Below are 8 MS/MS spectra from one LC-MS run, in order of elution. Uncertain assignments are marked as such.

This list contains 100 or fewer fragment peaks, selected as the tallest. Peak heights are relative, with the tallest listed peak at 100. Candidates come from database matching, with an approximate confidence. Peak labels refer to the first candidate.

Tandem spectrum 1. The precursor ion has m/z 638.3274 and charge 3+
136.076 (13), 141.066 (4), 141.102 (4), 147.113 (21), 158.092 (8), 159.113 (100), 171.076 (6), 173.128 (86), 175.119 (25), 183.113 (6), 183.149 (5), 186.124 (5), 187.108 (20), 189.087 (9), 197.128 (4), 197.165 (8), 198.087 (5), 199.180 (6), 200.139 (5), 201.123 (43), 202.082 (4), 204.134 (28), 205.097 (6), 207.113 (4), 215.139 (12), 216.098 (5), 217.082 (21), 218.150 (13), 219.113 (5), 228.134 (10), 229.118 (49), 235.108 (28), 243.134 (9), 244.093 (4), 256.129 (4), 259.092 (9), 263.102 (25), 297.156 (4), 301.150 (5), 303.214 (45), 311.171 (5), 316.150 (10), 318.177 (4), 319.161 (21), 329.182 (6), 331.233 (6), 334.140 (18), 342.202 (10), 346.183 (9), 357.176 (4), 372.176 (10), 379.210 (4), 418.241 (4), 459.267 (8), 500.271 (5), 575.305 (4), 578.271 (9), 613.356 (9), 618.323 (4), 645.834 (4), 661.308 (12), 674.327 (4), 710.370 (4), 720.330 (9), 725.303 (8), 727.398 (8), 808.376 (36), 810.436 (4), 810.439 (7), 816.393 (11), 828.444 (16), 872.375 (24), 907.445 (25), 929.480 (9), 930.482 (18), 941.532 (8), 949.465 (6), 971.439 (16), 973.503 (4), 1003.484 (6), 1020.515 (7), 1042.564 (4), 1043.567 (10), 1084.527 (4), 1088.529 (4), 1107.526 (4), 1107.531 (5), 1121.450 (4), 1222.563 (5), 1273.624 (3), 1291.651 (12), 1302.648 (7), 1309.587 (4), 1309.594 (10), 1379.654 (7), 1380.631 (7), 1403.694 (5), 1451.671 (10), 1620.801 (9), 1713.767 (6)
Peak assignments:
158.092	y1-NH3
175.119	y1
303.214	y2
418.241	y3
500.271	b4
578.271	y4
613.356	b5
661.308	y5-CH4SO
710.370	b6-NH3
725.303	y5
727.398	b6
808.376	y6-CH4SO
810.436	b7-H2O
828.444	b7
872.375	y6
907.445	y7-CH4SO
941.532	b8
971.439	y7
1084.527	y8
Interpretation: KIEEINTLVFM[+15.9949]C[+57.0215]DKR picked at isotope +1
Posterior probability: 99%
Calculated monoisotopic mass: 1910.9594 Da | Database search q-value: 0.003 | Taxon: Plasmodium falciparum

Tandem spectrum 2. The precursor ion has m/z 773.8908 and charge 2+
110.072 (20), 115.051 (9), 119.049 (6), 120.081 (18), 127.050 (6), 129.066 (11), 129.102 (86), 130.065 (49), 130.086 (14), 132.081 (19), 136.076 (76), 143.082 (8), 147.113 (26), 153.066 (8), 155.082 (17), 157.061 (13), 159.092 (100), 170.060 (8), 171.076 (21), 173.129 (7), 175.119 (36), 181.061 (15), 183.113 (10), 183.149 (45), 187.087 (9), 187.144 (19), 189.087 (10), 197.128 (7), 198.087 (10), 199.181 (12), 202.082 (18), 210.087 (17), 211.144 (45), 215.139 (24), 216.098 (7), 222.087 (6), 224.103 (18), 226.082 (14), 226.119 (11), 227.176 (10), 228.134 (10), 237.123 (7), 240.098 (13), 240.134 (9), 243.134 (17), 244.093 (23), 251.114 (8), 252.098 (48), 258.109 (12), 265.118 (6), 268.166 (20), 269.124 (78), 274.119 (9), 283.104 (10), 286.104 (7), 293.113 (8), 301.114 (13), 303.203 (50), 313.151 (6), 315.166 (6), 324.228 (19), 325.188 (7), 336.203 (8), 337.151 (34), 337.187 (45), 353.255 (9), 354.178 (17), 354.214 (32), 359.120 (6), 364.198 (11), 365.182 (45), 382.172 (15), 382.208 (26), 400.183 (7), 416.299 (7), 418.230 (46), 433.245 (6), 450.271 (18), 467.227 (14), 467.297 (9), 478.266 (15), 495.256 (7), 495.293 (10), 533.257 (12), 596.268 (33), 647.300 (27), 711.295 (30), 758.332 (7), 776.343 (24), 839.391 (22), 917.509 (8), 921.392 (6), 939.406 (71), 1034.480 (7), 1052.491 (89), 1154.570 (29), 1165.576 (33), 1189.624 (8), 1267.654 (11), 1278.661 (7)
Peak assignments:
129.102	y1-H2O
130.086	y1-NH3
136.076	immonium Y
147.113	y1
251.114	b3-H2O
252.098	b3-NH3
268.166	int(GPL)
269.124	b3
303.203	y3
324.228	int(PLI)
354.214	a4
359.120	int(END)
364.198	b4-H2O
365.182	b4-NH3
382.208	b4
418.230	y4
467.297	a5
478.266	b5-NH3
495.293	b5
533.257	y5
647.300	y6
758.332	y7-H2O
776.343	y7
921.392	y8-H2O
939.406	y8
1034.480	y9-H2O
1052.491	y9
1165.576	y10
1278.661	y11
Interpretation: NGPLIIYENDN[+0.9840]GVK
Posterior probability: 99%
Calculated monoisotopic mass: 1545.7675 Da | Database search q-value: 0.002 | Taxon: Plasmodium falciparum

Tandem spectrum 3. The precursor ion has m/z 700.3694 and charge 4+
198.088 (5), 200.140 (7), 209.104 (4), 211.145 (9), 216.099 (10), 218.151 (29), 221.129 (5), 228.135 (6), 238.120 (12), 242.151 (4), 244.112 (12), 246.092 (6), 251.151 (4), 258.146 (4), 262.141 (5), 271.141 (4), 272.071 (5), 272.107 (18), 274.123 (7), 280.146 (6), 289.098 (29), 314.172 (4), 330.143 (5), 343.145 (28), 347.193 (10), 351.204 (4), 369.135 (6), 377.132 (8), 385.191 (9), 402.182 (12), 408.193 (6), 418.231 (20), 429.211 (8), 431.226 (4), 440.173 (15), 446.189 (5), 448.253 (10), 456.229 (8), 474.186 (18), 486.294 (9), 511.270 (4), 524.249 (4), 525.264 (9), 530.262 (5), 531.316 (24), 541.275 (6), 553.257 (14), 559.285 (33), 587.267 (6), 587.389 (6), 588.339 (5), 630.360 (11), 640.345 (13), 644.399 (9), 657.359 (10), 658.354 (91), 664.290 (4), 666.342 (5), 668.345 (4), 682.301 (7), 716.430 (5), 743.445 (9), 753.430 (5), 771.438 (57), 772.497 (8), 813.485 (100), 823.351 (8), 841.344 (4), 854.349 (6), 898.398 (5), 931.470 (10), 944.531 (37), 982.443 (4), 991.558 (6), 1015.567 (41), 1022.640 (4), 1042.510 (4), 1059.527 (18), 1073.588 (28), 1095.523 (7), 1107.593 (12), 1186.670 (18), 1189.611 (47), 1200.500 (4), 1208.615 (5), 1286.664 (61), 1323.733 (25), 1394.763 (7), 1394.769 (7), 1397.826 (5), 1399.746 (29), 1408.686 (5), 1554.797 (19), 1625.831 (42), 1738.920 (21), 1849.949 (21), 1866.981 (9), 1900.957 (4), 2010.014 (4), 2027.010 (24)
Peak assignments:
198.088	int(TN-H2O)
200.140	y2-H2O
209.104	int(AH)
216.099	int(TN)
218.151	y2
228.135	int(QV)
242.151	int(QI)
251.151	int(HI)
271.141	b5-H2O^2
274.123	int(IC[+57.0215])
280.146	b5^2
289.098	int(C[+57.0215]Q)
314.172	int(LAE)
330.143	int(NSQ)
347.193	y3
369.135	int(C[+57.0215]AH)
402.182	int(IC[+57.0215]Q)
418.231	y4
429.211	int(NSQV)
431.226	b4
440.173	int(AC[+57.0215]AH)
531.316	y5
541.275	b5-H2O
559.285	b5
630.360	a6
640.345	b6-H2O
644.399	y6
658.354	b6
743.445	a7
753.430	b7-H2O
771.438	b7
772.497	y7
931.470	b8
1042.510	b9-NH3
1059.527	b9
1073.588	y10
1186.670	y11
1323.733	y12
1394.763	y13
1554.797	y14
1625.831	y15
1738.920	y16
1849.949	y17-NH3
1866.981	y17
2027.010	y18
Interpretation: KTNSQVIC[+57.0215]QIAC[+57.0215]AHIEGDKILAEAK picked at isotope +1
Posterior probability: 90%
Calculated monoisotopic mass: 2796.4262 Da | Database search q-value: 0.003 | Taxon: Plasmodium falciparum

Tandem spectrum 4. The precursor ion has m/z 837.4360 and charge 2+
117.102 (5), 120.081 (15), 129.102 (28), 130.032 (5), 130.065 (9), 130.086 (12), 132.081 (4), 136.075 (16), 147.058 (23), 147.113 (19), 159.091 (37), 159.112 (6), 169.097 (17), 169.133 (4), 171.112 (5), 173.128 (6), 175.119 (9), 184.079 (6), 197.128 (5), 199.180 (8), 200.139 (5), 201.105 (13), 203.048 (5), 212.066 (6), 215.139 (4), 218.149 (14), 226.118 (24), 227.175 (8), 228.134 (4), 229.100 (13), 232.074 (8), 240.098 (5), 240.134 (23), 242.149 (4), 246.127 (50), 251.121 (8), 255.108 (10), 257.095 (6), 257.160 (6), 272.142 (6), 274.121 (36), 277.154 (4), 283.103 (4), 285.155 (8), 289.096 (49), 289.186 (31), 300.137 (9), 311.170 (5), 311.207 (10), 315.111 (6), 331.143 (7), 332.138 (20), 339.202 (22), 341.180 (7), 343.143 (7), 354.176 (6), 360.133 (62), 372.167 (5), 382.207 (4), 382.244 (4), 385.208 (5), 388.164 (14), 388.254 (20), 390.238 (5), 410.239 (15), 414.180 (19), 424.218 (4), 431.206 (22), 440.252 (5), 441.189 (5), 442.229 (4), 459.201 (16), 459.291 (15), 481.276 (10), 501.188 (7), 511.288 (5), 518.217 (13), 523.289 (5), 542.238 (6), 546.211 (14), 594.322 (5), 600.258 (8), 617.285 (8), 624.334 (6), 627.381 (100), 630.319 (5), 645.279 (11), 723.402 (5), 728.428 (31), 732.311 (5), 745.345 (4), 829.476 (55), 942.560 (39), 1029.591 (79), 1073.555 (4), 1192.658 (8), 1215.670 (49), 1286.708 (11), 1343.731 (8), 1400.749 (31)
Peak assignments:
129.102	y1-H2O
130.086	y1-NH3
147.113	y1
159.091	immonium W
169.097	int(PA)
171.112	int(AV)
197.128	int(LT-H2O)
200.139	y2-H2O
215.139	int(LT)
218.149	y2
232.074	int(C[+71.0371]G)
240.134	int(PAA)
242.149	int(AAV)
246.127	a2
274.121	b2
289.096	int(C[+71.0371]GG)
289.186	y3
331.143	b3
339.202	int(PAAV)
341.180	int(TPAA)
360.133	int(C[+71.0371]GGA)
372.167	int(GGAW)
388.164	b4
388.254	y4
410.239	int(PAAVA)
431.206	a5
441.189	b5-H2O
459.201	b5
459.291	y5
481.276	int(PAAVAA)
617.285	a6
627.381	y7
645.279	b6
728.428	y8
732.311	b7
829.476	y9
942.560	y10
1029.591	y11
1215.670	y12
1286.708	y13
1343.731	y14
1400.749	y15
Interpretation: VC[+71.0371]GGAWSLTTPAAVAAK
Posterior probability: 70%

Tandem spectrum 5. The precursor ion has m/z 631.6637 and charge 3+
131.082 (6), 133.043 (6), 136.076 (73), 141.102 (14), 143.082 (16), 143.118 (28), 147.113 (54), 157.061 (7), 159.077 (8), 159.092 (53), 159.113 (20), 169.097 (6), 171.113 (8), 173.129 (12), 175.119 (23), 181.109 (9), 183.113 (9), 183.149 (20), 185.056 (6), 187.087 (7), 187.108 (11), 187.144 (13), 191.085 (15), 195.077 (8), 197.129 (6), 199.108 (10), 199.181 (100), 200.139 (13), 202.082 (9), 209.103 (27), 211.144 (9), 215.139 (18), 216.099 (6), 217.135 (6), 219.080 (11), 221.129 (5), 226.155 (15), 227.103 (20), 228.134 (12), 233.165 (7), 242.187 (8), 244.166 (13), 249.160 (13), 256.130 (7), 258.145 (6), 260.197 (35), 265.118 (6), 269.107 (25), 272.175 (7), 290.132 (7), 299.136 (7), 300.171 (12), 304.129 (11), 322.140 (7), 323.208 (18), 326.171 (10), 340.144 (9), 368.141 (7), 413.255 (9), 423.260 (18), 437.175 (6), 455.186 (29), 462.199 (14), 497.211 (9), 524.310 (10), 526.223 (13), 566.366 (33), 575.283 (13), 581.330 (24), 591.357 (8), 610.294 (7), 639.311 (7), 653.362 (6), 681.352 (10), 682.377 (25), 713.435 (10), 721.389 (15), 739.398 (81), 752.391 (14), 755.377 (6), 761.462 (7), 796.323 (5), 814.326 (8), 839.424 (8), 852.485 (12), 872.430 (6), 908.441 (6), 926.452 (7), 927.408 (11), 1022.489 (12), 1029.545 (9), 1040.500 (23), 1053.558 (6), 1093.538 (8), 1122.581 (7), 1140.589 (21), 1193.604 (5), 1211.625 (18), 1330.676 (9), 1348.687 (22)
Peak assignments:
131.082	int(AS-CO)
136.076	immonium Y
143.118	int(LG-CO)
147.113	y1
159.077	int(AS)
159.092	immonium W
171.113	int(LG)
181.109	int(HA-CO)
199.181	a2
200.139	int(NL-CO)
202.082	int(SN)
209.103	int(HA)
216.099	int(GTG)
228.134	int(NL)
242.187	y2-H2O
260.197	y2
265.118	int(TY)
269.107	int(MH)
272.175	int(LW-CO)
300.171	int(LW)
304.129	int(GTY-H2O)
322.140	int(GTY)
340.144	int(MHA)
413.255	b3
423.260	y3
455.186	int(WMH)
524.310	y4
526.223	int(WMHA)
581.330	y5
653.362	a5
681.352	b5
682.377	y6
721.389	y7-H2O
739.398	y7
752.391	b6
839.424	b7
852.485	y8
908.441	b8-H2O
926.452	b8
1022.489	b9-H2O
1040.500	b9
1053.558	y10
1122.581	y11-H2O
1140.589	y11
1211.625	y12
1330.676	y13-H2O
1348.687	y13
Interpretation: ILWMHASSNLGTGTYLK picked at isotope +1
Posterior probability: 98%
Calculated monoisotopic mass: 1890.9662 Da | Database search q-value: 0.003 | Taxon: Plasmodium falciparum

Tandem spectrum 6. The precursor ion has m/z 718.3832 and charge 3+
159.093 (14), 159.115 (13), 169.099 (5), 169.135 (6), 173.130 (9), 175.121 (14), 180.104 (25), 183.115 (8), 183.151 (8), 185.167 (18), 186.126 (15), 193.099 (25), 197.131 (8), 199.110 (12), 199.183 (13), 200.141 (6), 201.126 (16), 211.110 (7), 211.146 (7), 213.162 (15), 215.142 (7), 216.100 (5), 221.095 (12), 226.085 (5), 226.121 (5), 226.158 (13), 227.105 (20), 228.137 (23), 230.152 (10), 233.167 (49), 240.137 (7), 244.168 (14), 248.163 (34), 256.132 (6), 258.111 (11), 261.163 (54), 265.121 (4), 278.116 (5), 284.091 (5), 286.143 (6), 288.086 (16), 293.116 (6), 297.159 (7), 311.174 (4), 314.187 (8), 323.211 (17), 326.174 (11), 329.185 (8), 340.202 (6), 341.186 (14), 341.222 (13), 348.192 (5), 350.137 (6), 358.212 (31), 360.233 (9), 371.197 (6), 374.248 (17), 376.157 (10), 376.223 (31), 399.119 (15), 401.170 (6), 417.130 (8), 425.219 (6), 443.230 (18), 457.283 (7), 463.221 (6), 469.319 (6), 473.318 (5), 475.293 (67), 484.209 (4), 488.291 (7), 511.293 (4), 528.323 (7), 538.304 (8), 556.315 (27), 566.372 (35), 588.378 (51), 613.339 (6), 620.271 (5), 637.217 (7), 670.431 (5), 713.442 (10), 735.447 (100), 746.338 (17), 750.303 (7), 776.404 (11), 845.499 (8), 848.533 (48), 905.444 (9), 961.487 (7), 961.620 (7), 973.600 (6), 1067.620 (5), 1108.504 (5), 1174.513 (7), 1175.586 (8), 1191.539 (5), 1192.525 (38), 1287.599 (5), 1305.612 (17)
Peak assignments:
169.099	b2-NH3
180.104	y3-NH3^2
185.167	int(IV-CO)
186.126	b2
193.099	int(GY-CO)
200.141	int(VQ-CO)
213.162	int(IV)
221.095	int(GY)
228.137	int(VQ)
230.152	y2-H2O
233.167	int(IF-CO)
248.163	y2
258.111	int(QE)
261.163	int(IF)
265.121	int(YE-CO)
286.143	int(GDI)
288.086	int(N[+0.9840]GD)
293.116	int(YE)
297.159	b3-NH3
311.174	int(VQT-H2O)
314.187	b3
329.185	int(VQT)
341.222	int(IVQ)
350.137	int(GYE)
358.212	y3-H2O
360.233	int(FIV)
371.197	int(QEI)
374.248	int(IIF)
376.223	y3
401.170	int(N[+0.9840]GDI)
417.130	int(EN[+0.9840]GD)
425.219	b4-H2O
443.230	b4
457.283	y4-H2O
463.221	int(EIGY)
473.318	int(IFIV)
475.293	y4
488.291	int(FIVQ)
528.323	a5
538.304	b5-H2O
556.315	b5
588.378	y5
613.339	b6
735.447	y6
776.404	b7
848.533	y7
905.444	b8
961.620	y8
1174.513	b11-H2O
1192.525	b11
1287.599	b12-H2O
1305.612	b12
Interpretation: GKQEIGYEN[+0.9840]GDIIFIVQTK
Posterior probability: 65%
Close rivals: GKQEIGYENGDIIFIVQTK picked at isotope +1 (25%)
Taxon: Plasmodium falciparum

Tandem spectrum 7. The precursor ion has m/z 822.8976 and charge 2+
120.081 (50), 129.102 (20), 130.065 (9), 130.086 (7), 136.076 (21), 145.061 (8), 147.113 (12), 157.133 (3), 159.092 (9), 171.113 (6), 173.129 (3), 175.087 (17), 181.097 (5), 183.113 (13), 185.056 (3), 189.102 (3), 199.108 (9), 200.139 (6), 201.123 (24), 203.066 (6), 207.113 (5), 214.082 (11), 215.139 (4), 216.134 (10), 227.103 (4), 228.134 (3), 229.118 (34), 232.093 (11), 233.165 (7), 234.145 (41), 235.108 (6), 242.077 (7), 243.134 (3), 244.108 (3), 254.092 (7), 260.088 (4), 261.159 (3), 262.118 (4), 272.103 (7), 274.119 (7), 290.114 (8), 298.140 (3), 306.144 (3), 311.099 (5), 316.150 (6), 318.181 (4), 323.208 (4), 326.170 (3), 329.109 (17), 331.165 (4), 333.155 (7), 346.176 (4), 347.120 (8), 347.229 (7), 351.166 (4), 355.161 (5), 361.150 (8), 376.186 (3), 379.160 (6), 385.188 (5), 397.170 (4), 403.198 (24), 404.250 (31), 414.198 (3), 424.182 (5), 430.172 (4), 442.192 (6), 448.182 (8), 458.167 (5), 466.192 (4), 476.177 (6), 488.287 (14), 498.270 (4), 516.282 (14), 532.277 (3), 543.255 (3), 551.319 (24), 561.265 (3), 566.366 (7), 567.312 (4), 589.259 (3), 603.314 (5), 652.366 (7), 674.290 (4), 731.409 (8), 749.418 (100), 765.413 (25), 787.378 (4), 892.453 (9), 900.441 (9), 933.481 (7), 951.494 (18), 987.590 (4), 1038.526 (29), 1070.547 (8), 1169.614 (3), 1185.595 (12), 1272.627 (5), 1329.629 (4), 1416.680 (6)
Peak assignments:
120.081	immonium F
129.102	y1-H2O
130.086	y1-NH3
145.061	int(SG)
147.113	y1
159.092	immonium W
171.113	int(GI)
181.097	int(PT-H2O)
185.056	int(DS-H2O)
199.108	int(PT)
201.123	a2
203.066	int(DS)
207.113	int(SF-CO)
214.082	int(SGS-H2O)
216.134	y2-H2O
229.118	b2
232.093	int(SGS)
234.145	y2
235.108	int(SF)
242.077	int(DSG-H2O)
260.088	int(DSG)
262.118	int(SW[+15.9949]-CO)
272.103	int(SW[+15.9949]-H2O)
290.114	int(SW[+15.9949])
298.140	b3-H2O
306.144	int(TFG)
316.150	b3
318.181	int(FGI)
346.176	int(PTF)
347.120	int(DSGS)
347.229	y3
355.161	b4-H2O
379.160	int(SGSF)
403.198	int(PTFG)
404.250	y4
442.192	b5-H2O
516.282	int(PTFGI)
551.319	y5
589.259	b6-H2O
603.314	int(PTFGIS)
652.366	y6
731.409	y7-H2O
749.418	y7
933.481	y8-H2O
951.494	y8
1038.526	y9
1185.595	y10
1272.627	y11
1416.680	y13
Interpretation: LDSGSFSW[+15.9949]PTFGISK
Posterior probability: 75%

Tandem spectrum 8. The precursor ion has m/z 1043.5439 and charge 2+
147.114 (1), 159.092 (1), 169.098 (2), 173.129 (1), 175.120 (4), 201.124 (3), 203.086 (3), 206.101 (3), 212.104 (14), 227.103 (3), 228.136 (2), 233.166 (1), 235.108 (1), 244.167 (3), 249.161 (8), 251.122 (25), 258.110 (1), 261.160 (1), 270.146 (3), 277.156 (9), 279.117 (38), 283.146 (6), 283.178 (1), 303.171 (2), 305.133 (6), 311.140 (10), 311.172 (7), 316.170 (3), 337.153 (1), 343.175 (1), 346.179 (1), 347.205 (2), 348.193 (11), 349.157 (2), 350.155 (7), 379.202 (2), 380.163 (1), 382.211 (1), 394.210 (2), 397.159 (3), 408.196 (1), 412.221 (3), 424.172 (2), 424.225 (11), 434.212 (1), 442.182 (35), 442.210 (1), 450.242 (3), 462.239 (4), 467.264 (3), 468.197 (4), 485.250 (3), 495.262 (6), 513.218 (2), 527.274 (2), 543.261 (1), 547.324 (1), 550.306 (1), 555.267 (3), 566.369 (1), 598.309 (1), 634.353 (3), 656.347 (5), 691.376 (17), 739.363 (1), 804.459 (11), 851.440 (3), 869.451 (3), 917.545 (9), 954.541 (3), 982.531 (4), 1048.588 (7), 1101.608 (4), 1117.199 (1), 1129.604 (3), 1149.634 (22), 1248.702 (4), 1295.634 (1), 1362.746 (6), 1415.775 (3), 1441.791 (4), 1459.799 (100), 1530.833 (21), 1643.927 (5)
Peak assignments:
169.098	int(AP)
173.129	int(VT-CO)
175.120	y1
201.124	int(VT)
212.104	int(PN)
249.161	int(YL-CO)
251.122	a2
277.156	int(YL)
279.117	b2
283.146	int(FY-CO)
311.140	int(FY)
311.172	int(PNV)
346.179	int(TML)
347.205	y3
348.193	int(YLA)
382.211	int(APNV)
412.221	int(PNVT)
424.172	b3-H2O
424.225	int(FYL)
442.182	b3
495.262	int(FYLA)
527.274	a4
543.261	int(PNVTM)
547.324	y5
555.267	b4
634.353	y6
656.347	int(PNVTML)
691.376	y7
804.459	y8
917.545	y9
1048.588	y10
1149.634	y11
1248.702	y12
1362.746	y13
1441.791	y14-H2O
1459.799	y14
1530.833	y15
1643.927	y16
Interpretation: MFYLAPNVTMLLGSSLTAR picked at isotope +1
Posterior probability: 99%
Calculated monoisotopic mass: 2084.0799 Da | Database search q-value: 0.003 | Taxon: Plasmodium falciparum

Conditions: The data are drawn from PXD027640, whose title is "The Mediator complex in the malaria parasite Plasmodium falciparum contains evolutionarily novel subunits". The material is from Plasmodium falciparum 3D7. The sample: strain: 3D7; genotype: PfMed31 HA-tagged; treatment: bait: PfMed31-HA. Digestion enzyme: trypsin. Mass spectrometer used: Q Exactive.